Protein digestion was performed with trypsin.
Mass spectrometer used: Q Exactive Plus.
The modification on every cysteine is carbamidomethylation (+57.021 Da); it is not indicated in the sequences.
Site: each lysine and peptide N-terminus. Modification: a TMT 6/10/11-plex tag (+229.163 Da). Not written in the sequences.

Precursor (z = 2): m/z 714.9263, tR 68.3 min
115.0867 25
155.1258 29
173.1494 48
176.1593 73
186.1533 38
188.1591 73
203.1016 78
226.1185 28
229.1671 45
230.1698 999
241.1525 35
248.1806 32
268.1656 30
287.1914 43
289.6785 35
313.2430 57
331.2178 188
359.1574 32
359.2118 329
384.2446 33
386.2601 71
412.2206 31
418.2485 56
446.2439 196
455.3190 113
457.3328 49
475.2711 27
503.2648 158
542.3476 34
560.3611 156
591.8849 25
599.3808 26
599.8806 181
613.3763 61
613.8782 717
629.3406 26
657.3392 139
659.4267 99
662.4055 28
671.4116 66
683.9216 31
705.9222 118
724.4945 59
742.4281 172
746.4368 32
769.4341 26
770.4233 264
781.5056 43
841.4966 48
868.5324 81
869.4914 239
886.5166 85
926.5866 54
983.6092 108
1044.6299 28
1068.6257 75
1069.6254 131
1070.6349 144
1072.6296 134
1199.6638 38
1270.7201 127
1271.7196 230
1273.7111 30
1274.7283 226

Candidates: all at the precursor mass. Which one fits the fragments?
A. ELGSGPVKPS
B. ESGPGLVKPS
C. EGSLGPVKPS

B = ESGPGLVKPS. Totals of matched b and y ions: 9 for A, 14 for B and 11 for C.

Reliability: 0.99
Matched peaks:
| m/z | ion |
|---|---|
| 203.1016 | y2 |
| 230.1698 | cleaved tag |
| 268.1656 | internal PGL |
| 331.2178 | a1 |
| 359.2118 | b1 |
| 418.2485 | a2 |
| 446.2439 | b2 |
| 455.3190 | internal KP |
| 457.3328 | internal VK |
| 475.2711 | a3 |
| 503.2648 | b3 |
| 542.3476 | y3-H2O |
| 560.3611 | y3 |
| 613.8782 | b8++ |
| 629.3406 | a5 |
| 657.3392 | b5 |
| 659.4267 | y4 |
| 662.4055 | b9++ |
| 705.9222 | precursor-H2O++ |
| 724.4945 | internal PGLVK |
| 742.4281 | a6 |
| 770.4233 | b6 |
| 841.4966 | a7 |
| 869.4914 | b7 |
| 926.5866 | y7 |
| 983.6092 | y8 |
| 1070.6349 | y9 |